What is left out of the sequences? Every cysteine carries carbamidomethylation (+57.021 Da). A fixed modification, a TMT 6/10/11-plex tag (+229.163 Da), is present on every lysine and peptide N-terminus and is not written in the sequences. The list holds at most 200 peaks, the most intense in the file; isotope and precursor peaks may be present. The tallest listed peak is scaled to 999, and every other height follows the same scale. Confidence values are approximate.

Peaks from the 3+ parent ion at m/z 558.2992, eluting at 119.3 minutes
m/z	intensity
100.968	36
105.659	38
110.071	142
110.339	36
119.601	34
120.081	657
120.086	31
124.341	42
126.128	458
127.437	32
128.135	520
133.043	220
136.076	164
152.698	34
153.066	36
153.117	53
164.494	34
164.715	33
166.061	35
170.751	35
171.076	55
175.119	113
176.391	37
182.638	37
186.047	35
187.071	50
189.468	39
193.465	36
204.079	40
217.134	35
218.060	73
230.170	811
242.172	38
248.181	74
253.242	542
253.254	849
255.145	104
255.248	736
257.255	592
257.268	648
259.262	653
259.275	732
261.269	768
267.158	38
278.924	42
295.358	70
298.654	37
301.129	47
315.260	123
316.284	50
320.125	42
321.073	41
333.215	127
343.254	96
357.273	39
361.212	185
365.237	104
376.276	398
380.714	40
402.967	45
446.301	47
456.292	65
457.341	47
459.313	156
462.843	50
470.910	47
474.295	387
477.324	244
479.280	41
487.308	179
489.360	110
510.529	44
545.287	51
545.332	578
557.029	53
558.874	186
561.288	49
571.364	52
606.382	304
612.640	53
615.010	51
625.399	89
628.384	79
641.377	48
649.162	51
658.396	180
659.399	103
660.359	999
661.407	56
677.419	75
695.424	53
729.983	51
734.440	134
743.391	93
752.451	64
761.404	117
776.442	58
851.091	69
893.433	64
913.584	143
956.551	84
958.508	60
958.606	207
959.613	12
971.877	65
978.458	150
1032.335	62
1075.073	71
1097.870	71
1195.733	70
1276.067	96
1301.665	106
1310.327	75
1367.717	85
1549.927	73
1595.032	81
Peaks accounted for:
y1	376.276
y2	477.324
y4	695.424
y5	752.451
b1	361.212
b2	474.295
b3	545.332
b4	660.359
b5	761.404
b7	978.458
y2-18	459.313
y3-18	606.382
y4-18	677.419
y5-18	734.440
b5-18	743.391
a1	333.215
a2	446.301
Imm-F	120.081
Imm-C(cam)	133.043
tag ion	230.170
reporter ion	126.128
reporter ion	128.135
Proposed peptide: MLADTCGAFTK
Confidence: secure
PTMs: only the fixed ones | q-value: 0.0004 | Protein match: Peroxiredoxin-5 (MGAL_10B088510, A0A8B6GKK6) | Residues: 127-137 | Order not shown by the fragments: A8-F9

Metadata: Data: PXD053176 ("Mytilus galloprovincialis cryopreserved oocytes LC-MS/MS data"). organism=Mytilus galloprovincialis. Recorded for this sample: material: oocytes; multiplexed conditions: seawater control, DMSO 1.5 M, ethylene glycol 1.5 M, each cryoprotectant with flash freezing or monitored slow freezing; fraction: 6. The proteins were cleaved with trypsin. Source instrument: LTQ Orbitrap Elite.